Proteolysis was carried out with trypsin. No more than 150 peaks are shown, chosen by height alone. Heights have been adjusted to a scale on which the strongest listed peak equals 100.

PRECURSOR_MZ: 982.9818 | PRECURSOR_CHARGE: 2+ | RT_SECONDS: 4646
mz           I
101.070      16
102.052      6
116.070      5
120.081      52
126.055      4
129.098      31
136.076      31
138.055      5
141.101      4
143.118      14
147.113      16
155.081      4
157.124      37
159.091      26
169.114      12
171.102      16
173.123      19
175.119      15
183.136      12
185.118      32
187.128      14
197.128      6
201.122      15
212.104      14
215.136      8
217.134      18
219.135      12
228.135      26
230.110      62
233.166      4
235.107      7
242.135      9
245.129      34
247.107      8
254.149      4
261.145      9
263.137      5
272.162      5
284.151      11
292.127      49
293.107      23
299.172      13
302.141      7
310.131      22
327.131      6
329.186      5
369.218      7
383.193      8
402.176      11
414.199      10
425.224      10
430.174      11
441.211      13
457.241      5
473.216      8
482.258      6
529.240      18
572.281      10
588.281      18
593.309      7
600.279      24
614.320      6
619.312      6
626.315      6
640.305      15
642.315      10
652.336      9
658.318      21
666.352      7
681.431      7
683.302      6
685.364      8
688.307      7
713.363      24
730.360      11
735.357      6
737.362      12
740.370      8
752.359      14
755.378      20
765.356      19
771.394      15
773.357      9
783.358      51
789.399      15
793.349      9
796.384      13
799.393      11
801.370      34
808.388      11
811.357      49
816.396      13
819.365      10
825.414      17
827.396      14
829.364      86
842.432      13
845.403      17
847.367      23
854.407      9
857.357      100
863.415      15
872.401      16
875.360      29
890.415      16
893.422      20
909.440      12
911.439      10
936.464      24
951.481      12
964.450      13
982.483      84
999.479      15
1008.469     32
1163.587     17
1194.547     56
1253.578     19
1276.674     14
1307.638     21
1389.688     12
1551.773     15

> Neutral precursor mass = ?
(m/z − 1.00728) × 2 = 1963.949 Da.

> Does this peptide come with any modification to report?
No modifications to list.

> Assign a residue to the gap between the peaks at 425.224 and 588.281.
The two peaks differ by 163.057; this matches tyrosine (Y), residue mass 163.063.

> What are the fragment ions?
immonium F at 120.081, immonium Y at 136.076, y1 at 147.113, b3 at 299.172, b4 at 414.199, y3 at 425.224, y4 at 588.281, b6-H2O at 640.305, b6 at 658.318, y6 at 730.360, b7 at 771.394, y7 at 893.422, y8 at 1008.469, y10 at 1194.547, y11 at 1307.638, y13 at 1551.773

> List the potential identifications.
AINDPFISVDYAAYMFK, 0.99

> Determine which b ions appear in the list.
b3, b4, b6 and b7.

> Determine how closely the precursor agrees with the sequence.
Computed m/z 982.9768, giving +5.1 ppm error.

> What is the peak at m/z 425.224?
m/z 425.224 is identified as y3, representing the last 3 residues (MFK), charge 1+.

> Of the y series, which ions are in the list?
y1, y3, y4, y6, y7, y8, y10, y11 and y13.